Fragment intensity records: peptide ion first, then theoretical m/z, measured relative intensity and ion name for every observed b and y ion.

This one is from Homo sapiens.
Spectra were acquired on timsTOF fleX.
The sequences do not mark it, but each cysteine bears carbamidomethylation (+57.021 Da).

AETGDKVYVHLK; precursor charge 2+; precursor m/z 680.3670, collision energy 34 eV
260.197	243	y2
302.135	156	b3
397.256	500	y3
474.183	271	b5
496.324	170	y4
602.278	443	b6
659.388	421	y5
701.346	218	b7
758.456	999	y6
864.410	225	b8
886.551	285	y7
963.478	344	b9
1001.578	212	y8
1058.599	214	y9
1100.537	324	b10
1159.647	190	y10
1213.621	326	b11

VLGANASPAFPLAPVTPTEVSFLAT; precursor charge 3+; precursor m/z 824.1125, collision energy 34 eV
304.187	589	y3
341.218	401	b4
451.255	598	y4
526.298	589	b6
538.287	803	y5
613.330	713	b7
781.420	330	b9
928.489	812	b10
964.499	562	y9
1025.542	116	b11
1065.546	107	y10
1138.625	428	b12
1209.663	419	b13
1261.667	999	y12
1506.832	98	b16

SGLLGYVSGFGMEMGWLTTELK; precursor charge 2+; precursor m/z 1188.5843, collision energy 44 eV
258.145	292	b3
490.287	741	y4
591.314	988	b6
591.335	797	y5
690.382	539	b7
704.419	977	y6
777.414	707	b8
890.498	505	y7
947.520	573	y8
981.504	763	b10
1038.526	123	b11
1078.560	999	y9
1169.566	707	b12
1207.603	483	y10
1298.609	270	b13

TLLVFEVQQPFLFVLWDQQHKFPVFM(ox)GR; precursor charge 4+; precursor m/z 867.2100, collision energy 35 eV
215.139	765	b2
328.223	772	b3
427.292	723	b4
435.221	386	y7²⁺
574.360	999	b5
625.313	427	y5
703.403	648	b6
722.365	296	y6
753.370	544	y12²⁺
802.471	565	b7
846.409	400	y13²⁺
869.434	179	y7
902.951	289	y14²⁺
930.529	475	b8
952.485	455	y15²⁺
1026.020	351	y16²⁺
1058.588	420	b9
1082.562	338	y17²⁺
1156.096	427	y18²⁺
1204.622	434	y19²⁺
1268.651	269	y20²⁺
1382.215	324	y22²⁺
1390.705	289	y11